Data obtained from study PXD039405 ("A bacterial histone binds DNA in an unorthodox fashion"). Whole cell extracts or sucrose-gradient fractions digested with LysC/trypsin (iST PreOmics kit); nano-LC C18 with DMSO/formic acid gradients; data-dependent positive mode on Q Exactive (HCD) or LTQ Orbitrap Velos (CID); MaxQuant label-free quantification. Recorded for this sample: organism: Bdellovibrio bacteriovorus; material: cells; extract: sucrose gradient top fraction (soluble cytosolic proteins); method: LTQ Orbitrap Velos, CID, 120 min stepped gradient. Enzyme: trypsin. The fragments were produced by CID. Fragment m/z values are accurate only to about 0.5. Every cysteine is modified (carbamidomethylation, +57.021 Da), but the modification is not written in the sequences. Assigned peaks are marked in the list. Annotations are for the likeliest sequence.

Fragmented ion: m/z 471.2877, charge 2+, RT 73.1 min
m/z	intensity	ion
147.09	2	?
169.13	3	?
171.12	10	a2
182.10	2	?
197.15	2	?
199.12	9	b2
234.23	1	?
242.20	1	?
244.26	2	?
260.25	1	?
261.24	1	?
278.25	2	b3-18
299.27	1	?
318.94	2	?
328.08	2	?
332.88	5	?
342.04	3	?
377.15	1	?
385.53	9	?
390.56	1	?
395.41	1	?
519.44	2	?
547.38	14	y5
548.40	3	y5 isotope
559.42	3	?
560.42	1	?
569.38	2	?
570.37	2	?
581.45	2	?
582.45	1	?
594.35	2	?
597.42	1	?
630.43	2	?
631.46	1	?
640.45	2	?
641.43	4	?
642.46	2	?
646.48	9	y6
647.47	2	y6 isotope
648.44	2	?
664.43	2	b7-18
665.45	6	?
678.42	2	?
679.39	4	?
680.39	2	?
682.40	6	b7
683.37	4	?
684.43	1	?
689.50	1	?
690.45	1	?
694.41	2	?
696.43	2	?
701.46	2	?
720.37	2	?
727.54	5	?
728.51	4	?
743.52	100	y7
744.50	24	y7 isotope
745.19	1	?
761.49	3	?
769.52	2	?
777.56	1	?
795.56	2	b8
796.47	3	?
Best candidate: TPPVSSLIK
How sure: 99%
Lower-ranked matches: nothing close
Modified residues: none
Molecular formula: C43H76N10O13
Backbone bonds with an ion: 5 of 8
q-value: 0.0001
Species: Bdellovibrio bacteriovorus
Observed mass: 940.561 Da